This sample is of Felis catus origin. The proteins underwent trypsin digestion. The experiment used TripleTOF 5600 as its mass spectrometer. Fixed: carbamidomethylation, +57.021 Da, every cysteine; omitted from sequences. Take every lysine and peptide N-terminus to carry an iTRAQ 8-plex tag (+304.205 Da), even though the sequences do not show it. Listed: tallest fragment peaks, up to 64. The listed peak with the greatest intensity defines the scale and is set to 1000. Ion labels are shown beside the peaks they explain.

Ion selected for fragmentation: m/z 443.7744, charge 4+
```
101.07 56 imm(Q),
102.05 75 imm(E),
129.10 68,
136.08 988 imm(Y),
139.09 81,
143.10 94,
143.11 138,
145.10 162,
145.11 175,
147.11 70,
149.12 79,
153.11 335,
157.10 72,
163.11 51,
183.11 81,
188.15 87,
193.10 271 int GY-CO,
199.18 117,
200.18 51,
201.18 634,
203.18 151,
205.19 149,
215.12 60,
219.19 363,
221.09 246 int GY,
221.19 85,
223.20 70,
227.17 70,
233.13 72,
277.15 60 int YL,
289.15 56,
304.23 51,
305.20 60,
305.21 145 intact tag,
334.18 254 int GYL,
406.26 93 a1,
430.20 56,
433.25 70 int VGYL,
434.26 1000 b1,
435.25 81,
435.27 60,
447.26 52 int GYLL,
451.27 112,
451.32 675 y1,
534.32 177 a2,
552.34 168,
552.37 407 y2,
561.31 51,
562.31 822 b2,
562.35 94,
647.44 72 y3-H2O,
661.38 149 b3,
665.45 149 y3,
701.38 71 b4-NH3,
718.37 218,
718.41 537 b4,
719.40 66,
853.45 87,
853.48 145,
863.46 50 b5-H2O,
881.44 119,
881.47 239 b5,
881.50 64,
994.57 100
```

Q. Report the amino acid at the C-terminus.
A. Lysine (K).

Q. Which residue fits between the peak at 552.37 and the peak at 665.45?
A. A difference of 113.08 is observed; it matches leucine or isoleucine (L/I), residue mass 113.08.

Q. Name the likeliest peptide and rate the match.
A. EQVGYLLLTK
How sure: confident

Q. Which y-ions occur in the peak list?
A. y1, y2 and y3.

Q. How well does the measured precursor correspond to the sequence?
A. Calculated m/z: 443.7749; error: -1.1 ppm.

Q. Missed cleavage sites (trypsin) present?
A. No.

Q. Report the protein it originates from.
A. Alpha-1-acid glycoprotein (ORM1, A0ABI7WZE4), residues 114 to 123; the same sequence is also encoded elsewhere (other genes: 1).